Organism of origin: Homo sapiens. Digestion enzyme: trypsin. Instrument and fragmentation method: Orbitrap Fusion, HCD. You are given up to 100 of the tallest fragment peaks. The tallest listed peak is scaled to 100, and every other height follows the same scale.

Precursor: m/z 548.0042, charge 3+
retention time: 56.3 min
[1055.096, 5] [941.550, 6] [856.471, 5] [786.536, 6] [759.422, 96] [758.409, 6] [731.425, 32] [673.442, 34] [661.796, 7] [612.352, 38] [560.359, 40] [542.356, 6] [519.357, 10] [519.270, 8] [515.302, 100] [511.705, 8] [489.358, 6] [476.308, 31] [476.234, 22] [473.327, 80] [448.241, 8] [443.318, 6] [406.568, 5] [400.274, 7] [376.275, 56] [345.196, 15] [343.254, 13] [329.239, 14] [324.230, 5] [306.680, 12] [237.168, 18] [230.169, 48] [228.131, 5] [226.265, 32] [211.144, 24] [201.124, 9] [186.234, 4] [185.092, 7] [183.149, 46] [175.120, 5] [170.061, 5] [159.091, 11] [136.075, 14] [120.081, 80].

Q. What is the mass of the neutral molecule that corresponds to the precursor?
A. The calculation (m/z − 1.00728) × 3 returns 1640.991 Da.

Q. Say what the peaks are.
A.
* 515.302 = b3
* 759.422 = b5
* 473.327 = y2
* 120.081 = imm(F)
* 376.275 = y1
* 230.169 = cleaved tag
* 183.149 = int(PI-CO)
* 560.359 = y3
* 612.352 = b4
* 673.442 = y4
* 731.425 = a5
* 211.144 = int(PI)
* 237.168 = y2++
* 343.254 = b1
* 201.124 = int(LS)
* 400.274 = b2
* 185.092 = int(SP)
* 856.471 = b6
* 324.230 = int(PIL)

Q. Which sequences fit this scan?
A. {"[TMT6plex]-LGDPFPILSPK[TMT6plex]": "99%"}

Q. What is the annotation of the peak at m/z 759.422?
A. m/z 759.422 is due to b5, that is, the first 5 residues (LGDPF), charge 1+.